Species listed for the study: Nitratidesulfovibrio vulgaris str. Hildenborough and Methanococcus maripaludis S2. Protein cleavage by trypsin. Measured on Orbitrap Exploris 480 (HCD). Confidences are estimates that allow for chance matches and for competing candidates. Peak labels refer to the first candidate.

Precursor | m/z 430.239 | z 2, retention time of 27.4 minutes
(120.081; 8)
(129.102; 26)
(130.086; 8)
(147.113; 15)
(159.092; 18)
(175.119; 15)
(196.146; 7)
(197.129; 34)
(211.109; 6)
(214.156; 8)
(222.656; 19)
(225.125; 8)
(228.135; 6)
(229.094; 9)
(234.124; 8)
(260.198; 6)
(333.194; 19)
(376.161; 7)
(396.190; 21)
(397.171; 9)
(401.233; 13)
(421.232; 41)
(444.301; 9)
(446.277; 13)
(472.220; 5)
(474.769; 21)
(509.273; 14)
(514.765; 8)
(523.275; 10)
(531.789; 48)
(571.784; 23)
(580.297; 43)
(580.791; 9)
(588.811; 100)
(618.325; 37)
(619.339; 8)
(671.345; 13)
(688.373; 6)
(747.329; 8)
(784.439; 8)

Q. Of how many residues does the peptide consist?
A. Residue count: 7.

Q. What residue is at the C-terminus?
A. Lysine (K)

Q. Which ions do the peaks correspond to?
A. 421.232 = prec-H2O++, 618.325 = y5, 129.102 = y1-H2O, 396.190 = b4-H2O, 333.194 = y2, 159.092 = Imm-W, 147.113 = y1, 509.273 = b5-H2O, 446.277 = y3, 397.171 = b4-NH3, 130.086 = y1-NH3, 214.156 = a2, 225.125 = b2-NH3, 472.220 = GDIW internal

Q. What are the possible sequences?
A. {"QLGDIWK": "confident"}

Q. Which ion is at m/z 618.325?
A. That peak, m/z 618.325, is y5: the last 5 residues (GDIWK), charge 1+.

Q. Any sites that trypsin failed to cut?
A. No, none.

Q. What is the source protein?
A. Methionine--tRNA ligase (metG, Q6M0E5, Methanococcus maripaludis), residues 261 to 267.